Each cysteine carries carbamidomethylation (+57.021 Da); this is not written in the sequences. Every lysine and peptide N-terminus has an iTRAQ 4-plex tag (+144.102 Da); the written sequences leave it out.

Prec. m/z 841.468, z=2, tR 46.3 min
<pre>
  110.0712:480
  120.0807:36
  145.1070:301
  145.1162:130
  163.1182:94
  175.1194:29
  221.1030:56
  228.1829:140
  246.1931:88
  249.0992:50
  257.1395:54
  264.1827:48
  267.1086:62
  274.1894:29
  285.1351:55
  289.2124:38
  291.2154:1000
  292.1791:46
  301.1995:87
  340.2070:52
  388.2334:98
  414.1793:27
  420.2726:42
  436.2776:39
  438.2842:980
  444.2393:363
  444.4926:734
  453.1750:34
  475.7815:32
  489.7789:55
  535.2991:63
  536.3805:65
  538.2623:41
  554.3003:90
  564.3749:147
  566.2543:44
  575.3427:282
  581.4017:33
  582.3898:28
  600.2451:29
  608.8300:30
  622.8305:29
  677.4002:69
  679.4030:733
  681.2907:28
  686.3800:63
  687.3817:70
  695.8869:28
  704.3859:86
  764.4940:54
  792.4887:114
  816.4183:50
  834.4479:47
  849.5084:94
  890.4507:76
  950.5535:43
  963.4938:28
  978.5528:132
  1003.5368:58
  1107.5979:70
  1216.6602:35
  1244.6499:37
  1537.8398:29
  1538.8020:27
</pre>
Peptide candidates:
1) FKDLGEEHFK, 99%
Modified residues: only the fixed ones
Chemical formula: C70[13C]9H120N17[15N]3O20
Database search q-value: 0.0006
Measured neutral mass: 1680.921 Da
Ion assignments: y1 at 291.22 | y2 at 438.28 | y3 at 575.34 | y4 at 704.39 | y6 at 890.45 | y7 at 1003.54 | y9²⁺ at 695.89 | b1 at 292.18 | b2 at 564.37 | b3 at 679.40 | b4 at 792.49 | b5 at 849.51 | b6 at 978.55 | b6²⁺ at 489.78 | b7 at 1107.60 | b7²⁺ at 554.30 | b8 at 1244.65 | b8²⁺ at 622.83 | y1-NH3 at 274.19 | y2-H2O at 420.27 | y4-H2O at 686.38 | a1 at 264.18 | a2 at 536.38 | a4 at 764.49 | a6 at 950.55 | a8 at 1216.66 | int EH-H2O at 249.10 | int HF-CO at 257.14 | int EH at 267.11 | int HF at 285.14 | int KD at 388.23 | int EHF at 414.18 | int GEEH at 453.18 | Imm-H at 110.07 | Imm-F at 120.08

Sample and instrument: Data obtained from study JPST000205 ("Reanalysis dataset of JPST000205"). Material from Homo sapiens was analysed. Experimental condition: strain: HCT116; material: cells; health: colorectal cancer; itraq mix: metastatic clone (116, 117) vs non-metastatic parent clone (114, 115). Enzyme used for proteolysis: trypsin. Measured on LTQ Orbitrap Velos.